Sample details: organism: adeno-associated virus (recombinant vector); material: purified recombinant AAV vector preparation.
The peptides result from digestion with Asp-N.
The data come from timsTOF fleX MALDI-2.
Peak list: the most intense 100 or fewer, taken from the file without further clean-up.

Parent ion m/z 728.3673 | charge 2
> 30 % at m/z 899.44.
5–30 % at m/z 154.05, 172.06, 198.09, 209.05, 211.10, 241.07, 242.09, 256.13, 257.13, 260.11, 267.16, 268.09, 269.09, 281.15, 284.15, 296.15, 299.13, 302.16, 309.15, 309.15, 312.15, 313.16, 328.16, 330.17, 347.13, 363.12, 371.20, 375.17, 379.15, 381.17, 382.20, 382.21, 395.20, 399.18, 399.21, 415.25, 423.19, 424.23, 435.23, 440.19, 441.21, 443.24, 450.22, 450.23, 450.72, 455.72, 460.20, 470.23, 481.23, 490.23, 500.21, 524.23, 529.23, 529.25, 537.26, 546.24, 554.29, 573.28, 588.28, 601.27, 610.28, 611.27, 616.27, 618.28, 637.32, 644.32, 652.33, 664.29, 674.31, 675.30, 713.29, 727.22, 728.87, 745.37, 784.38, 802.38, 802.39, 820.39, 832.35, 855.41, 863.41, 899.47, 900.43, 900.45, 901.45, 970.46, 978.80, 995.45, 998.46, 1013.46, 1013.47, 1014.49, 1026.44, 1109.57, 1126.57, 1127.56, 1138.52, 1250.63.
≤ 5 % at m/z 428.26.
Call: ESIINPGTAMASHK
Confidence in the match: almost certain, 99%
Next best: none
Elemental formula: C61H102N18O21S
Theoretical neutral mass: 1454.7188 Da
Error: +0.9 ppm
Bond coverage: 8 of 13
Neutral mass: 1454.720 Da
Peptide ends: one end was not made by the enzyme
What each peak is:
  899.44 y9
  900.45 y9+i
  1126.57 y11
  901.45 y9+2i
  802.39 y8
  644.32 y6
  330.17 b3
  784.38 y8-H2O
  1013.47 y10
  450.23 y9^2
  573.28 y5
  441.21 y9-H2O^2
  415.25 a4
  424.23 y4-H2O
  371.20 y3
  745.37 y7
  637.32 b6-NH3
  382.21 internal INPG
  375.17 internal TAMA
  443.24 b4